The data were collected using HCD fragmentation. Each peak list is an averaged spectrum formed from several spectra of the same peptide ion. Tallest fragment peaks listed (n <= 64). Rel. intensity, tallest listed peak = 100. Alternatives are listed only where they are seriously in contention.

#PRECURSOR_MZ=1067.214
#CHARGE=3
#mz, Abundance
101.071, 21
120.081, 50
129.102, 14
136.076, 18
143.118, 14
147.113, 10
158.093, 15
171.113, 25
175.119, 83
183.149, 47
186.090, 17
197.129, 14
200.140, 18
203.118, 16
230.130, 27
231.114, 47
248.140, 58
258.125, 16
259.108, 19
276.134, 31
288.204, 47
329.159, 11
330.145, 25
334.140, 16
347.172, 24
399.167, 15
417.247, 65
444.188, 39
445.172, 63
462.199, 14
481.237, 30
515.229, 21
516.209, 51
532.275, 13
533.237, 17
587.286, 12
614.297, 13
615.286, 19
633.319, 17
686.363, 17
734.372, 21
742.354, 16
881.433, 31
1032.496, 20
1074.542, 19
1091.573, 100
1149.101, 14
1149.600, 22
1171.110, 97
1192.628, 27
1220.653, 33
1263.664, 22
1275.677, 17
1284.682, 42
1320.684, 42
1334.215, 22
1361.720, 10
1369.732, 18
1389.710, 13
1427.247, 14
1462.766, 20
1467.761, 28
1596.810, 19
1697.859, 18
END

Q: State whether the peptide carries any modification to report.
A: The answer is yes: a sodium ion in place of a proton on E16.

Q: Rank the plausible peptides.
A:
- QFADAVQVPILANITEFGATPLFTTDELR with a sodium ion in place of a proton (+21.982 Da); the site is not settled: 99%

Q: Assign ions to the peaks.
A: a1+ = 101.071, F immonium = 120.081, int AV-CO = 143.118, y1-NH3+ = 158.093, int AV = 171.113, y1+ = 175.119, int AN = 186.090, int VP = 197.129, a2+ = 248.140, b2-H2O+ = 258.125, b2-NH3+ = 259.108, b2+ = 276.134, y2+ = 288.204, b3-H2O+ = 329.159, b3-NH3+ = 330.145, int FAD = 334.140, b3+ = 347.172, y3+ = 417.247, b4-H2O+ = 444.188, b4-NH3+ = 445.172, b4+ = 462.199, b5-H2O+ = 515.229, b5-NH3+ = 516.209, y4+ = 532.275, b5+ = 533.237, b6-H2O+ = 614.297, b6-NH3+ = 615.286, y5+ = 633.319, y6+ = 734.372, b7-H2O+ = 742.354, y7+ = 881.433, y9-NH3+ = 1074.542, y9+ = 1091.573, y21++ = 1171.110, y10+ = 1192.628, y22++ = 1220.653, y11+ = 1263.664, y23-H2O++ = 1275.677, y23++ = 1284.682, y12+ = 1320.684, y24++ = 1334.215, y25++ = 1369.732, y26++ = 1427.247, y27++ = 1462.766, y13+ = 1467.761

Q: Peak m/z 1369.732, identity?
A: The ion observed at m/z 1369.732 is y25++. It represents the last 25 residues (AVQVPILANITEFGATPLFTTDELR), charge 2+.

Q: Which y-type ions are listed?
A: y1, y2, y3, y4, y5, y6, y7, y9, y10, y11, y12, y13, y21, y22, y23, y24, y25, y26 and y27.